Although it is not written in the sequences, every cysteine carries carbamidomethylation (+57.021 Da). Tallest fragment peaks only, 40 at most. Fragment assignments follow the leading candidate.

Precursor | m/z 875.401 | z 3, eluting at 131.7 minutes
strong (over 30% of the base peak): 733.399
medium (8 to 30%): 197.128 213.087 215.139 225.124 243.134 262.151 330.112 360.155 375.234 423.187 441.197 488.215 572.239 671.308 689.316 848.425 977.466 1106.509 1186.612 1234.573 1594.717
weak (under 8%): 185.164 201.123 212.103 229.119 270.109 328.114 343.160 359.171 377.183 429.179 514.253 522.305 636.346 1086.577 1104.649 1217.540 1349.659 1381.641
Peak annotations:
  201.12 internal LS
  212.10 internal PN
  213.09 internal DP
  215.14 a2
  225.12 b2-H2O
  243.13 b2
  262.15 y2
  328.11 internal DPD
  343.16 internal LND
  359.17 internal PNF
  360.16 internal PDF
  375.23 y3
  441.20 b4-H2O
  488.22 internal PDFQ
  522.31 y4
  572.24 b5-H2O
  636.35 y5
  671.31 b6-H2O
  689.32 b6
  733.40 y6
  848.43 y7
  977.47 y8
  1106.51 y9
  1217.54 y10-NH3
  1234.57 y10
  1381.64 y11
Plausible peptides:
1) EIESMVLNDPDFQEEDPNFLSR (prob. 99%)
Modifications: none | Monoisotopic mass: 2623.1748 Da | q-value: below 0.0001 | Source protein: Acyl-coenzyme A oxidase (acox1, A0A8C4HZJ5) | Position in protein: 41-62 | Taxon: Dicentrarchus labrax | Observed mass: 2623.181 Da

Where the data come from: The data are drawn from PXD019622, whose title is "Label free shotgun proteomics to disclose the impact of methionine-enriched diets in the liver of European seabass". The sample was sourced from Dicentrarchus labrax. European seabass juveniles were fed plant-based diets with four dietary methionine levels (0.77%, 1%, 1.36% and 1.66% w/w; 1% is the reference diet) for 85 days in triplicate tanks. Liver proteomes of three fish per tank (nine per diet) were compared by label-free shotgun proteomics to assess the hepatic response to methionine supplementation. Sample details: material: liver; time: 85 days of feeding. Digestion was done with trypsin. Recorded on Q Exactive.